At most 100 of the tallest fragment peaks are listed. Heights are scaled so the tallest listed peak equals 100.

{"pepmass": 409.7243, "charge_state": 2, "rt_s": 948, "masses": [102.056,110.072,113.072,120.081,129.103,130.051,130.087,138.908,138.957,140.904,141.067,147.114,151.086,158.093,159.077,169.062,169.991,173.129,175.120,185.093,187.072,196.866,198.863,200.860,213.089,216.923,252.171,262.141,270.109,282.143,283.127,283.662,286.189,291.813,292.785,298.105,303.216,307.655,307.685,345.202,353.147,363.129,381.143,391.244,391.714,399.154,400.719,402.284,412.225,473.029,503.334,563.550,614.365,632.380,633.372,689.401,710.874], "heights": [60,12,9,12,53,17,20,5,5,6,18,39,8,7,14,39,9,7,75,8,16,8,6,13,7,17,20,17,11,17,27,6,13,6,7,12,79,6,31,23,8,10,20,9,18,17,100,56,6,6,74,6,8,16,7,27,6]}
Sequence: EGETVKR [99%]
Mods: none | Theoretical neutral mass: 817.4294 Da | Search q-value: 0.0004 | Species: Candida albicans | Neutral mass: 817.434 Da
Peak identities: 102.056 -> a1, 158.093 -> y1-NH3, 159.077 -> a2, 169.062 -> b2-H2O, 175.120 -> y1, 187.072 -> b2, 252.171 -> y4^2+, 286.189 -> y2-NH3, 298.105 -> b3-H2O, 303.216 -> y2, 307.685 -> y5-H2O^2+, 345.202 -> y6^2+, 399.154 -> b4-H2O, 400.719 -> precursor-H2O^2+, 402.284 -> y3, 503.334 -> y4, 614.365 -> y5-H2O, 632.380 -> y5, 689.401 -> y6

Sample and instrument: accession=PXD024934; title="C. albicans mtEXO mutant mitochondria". Taxon: Candida albicans. Experimental condition: material: isolated mitochondria; extract: FASP trypsin digest. The digestion used trypsin. Recorded with HCD fragmentation (instrument: LTQ Orbitrap Elite).